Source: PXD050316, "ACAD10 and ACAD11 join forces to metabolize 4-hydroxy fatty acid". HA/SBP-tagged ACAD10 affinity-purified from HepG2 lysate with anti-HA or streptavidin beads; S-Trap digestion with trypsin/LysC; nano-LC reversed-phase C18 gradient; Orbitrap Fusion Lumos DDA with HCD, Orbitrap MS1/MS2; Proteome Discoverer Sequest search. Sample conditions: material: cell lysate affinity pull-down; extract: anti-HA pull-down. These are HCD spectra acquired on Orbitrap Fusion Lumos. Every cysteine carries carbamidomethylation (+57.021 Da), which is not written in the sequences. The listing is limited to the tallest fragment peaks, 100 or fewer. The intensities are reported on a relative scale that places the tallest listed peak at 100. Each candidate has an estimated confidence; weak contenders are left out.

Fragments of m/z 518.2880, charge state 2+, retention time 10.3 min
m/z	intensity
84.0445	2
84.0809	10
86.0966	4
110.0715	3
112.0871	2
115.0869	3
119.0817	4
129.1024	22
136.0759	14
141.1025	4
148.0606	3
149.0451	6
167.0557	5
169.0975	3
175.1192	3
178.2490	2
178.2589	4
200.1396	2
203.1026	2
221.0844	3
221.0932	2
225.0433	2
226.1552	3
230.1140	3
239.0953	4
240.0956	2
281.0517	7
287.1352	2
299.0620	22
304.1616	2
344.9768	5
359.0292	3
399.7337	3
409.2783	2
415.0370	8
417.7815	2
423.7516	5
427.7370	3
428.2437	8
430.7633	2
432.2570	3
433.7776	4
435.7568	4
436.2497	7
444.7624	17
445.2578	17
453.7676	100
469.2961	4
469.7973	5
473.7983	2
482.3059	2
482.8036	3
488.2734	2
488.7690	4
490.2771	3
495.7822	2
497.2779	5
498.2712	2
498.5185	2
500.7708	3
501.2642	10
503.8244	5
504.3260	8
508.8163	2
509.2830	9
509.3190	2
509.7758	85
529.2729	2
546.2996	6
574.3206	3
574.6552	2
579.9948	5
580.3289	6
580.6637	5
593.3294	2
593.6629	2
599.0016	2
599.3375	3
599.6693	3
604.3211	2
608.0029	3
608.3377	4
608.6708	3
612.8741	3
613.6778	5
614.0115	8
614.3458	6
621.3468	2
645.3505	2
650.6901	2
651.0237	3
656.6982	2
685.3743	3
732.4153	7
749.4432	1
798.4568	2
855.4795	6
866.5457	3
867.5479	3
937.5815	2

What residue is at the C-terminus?
Glutamate (E)

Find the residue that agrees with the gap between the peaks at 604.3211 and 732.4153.
Gap 128.0942: lysine (K), residue mass 128.0950.

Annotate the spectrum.
y(1) (148.0606), y(2) (304.1616), y(3) (432.2570), y(4) (546.2996), b(2) (221.0932), b(4) (490.2771), b(5) (604.3211), b(6) (732.4153), b(7)^2 (444.7624), y(2)-17 (287.1352), y(4)-17 (529.2729), y(5)-17 (685.3743), y(6)-17 (798.4568), y(6)-17^2 (399.7337), y(7)-17 (855.4795), y(7)-17^2 (428.2437), b(7)-18^2 (435.7568), b(7)-17^2 (436.2497), p-18^2 (509.2830), p-17^2 (509.7758), imm E-18 (84.0445), imm K-17 (84.0809), imm L/I (86.0966), imm R-17 (112.0871), imm Y (136.0759)

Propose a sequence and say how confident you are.
YGLRNKRE (99%)

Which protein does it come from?
Small ribosomal subunit protein uS4 (RPS9, P46781), residues 35 to 42.

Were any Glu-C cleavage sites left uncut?
There are none.

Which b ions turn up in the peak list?
b2, b4, b5, b6 and b7.

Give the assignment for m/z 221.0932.
m/z 221.0932: b(2), the first 2 residues (YG), charge 1+.